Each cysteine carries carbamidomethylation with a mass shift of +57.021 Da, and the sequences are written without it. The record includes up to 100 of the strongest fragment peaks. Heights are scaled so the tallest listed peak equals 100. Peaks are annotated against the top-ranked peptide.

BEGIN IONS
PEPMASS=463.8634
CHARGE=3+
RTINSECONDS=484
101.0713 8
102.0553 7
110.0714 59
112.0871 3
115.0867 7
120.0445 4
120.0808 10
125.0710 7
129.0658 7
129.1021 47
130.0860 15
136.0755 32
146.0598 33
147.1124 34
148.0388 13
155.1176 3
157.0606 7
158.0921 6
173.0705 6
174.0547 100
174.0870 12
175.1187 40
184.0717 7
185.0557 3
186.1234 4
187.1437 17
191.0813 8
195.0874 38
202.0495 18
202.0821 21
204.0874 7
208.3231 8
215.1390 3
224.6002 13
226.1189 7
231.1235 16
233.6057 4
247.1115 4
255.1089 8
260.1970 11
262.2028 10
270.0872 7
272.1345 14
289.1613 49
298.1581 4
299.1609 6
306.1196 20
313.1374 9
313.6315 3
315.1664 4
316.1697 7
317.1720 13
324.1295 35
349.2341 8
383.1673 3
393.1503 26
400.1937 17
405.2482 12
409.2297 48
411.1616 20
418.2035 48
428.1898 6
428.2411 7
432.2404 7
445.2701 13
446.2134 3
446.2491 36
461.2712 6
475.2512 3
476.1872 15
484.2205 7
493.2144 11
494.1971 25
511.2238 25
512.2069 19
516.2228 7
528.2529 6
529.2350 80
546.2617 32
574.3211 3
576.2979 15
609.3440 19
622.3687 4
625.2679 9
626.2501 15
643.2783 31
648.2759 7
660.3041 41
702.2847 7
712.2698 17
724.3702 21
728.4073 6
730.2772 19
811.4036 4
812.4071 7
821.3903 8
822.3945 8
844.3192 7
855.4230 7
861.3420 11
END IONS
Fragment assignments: Q immonium = 101.07; E immonium = 102.06; H immonium = 110.07; R-NH3 immonium = 112.09; y1-NH3 = 158.09; y1 = 175.12; b2 = 195.09; y2-NH3 = 272.13; y2 = 289.16; b3-H2O = 306.12; b3 = 324.13; a4 = 383.17; b4-H2O = 393.15; y3-H2O = 400.19; b4 = 411.16; y3 = 418.20; b5-H2O = 494.20; b5 = 512.21; y4-H2O = 528.25; y4-NH3 = 529.24; y4 = 546.26; y5-NH3 = 643.28; y5 = 660.30; a6 = 702.28; b6-H2O = 712.27; b6 = 730.28; b7 = 844.32; y6-NH3 = 861.34
Sequences that fit: {"HGESTW[+31.9898]NQENR": 0.90}
Formula: C55H80N20O23; Theoretical neutral mass: 1388.5705 Da; Precursor mass error: -1.5 ppm; Matched intensity: 43%; Bond coverage: 9 of 10; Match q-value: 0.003; Source protein: Phosphoglycerate mutase 2 (PGAM2, P15259); Taxon: Homo sapiens; Neutral mass: 1388.568 Da; Order taken from the database: H1-G2

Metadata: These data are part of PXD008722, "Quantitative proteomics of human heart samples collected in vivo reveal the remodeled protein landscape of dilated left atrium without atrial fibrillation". Organism of origin: Homo sapiens. Sample details: material: right atrium biopsy; clinical group: mitral valve regurgitation; fraction: 8. The proteins had been digested by trypsin. Instrument: Q Exactive, HCD.